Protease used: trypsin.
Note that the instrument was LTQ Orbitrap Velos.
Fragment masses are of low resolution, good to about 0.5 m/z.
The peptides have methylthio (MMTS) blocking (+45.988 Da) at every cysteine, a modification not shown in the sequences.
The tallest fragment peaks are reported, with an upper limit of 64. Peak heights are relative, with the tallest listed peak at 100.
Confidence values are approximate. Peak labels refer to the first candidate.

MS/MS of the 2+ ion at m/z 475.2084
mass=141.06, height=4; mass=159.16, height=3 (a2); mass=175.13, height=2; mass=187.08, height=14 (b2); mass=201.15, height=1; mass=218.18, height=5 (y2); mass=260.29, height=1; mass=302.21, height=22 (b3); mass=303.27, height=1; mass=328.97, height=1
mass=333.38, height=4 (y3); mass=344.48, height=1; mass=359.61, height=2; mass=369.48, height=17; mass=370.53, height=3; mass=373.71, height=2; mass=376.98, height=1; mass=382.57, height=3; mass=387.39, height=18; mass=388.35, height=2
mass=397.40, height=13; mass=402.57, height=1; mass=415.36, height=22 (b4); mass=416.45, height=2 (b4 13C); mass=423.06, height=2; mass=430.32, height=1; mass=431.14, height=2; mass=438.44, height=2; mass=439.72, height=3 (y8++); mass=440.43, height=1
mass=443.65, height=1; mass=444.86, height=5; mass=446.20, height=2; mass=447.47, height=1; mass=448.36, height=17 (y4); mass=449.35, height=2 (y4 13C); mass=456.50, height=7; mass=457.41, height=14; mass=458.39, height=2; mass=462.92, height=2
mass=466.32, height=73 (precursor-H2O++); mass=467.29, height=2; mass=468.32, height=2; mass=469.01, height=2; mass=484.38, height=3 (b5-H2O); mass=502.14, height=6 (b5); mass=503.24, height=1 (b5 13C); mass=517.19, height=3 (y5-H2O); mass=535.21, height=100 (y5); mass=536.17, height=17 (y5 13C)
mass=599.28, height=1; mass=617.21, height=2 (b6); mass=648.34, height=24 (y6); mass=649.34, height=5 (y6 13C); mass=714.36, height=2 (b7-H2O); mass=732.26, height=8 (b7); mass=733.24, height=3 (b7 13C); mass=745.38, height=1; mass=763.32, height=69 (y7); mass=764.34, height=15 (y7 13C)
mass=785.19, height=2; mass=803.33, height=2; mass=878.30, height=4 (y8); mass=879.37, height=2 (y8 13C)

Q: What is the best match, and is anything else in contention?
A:
- ADDLSDDAK	secure, 99%

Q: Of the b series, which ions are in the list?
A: b2, b3, b4, b5, b6 and b7.

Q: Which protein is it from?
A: Serine protease inhibitor 4 (A0A1L2F5M0), residues 179 to 187.

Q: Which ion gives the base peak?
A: m/z 535.21 is assigned as y5, that is, the last 5 residues (SDDAK), charge 1+.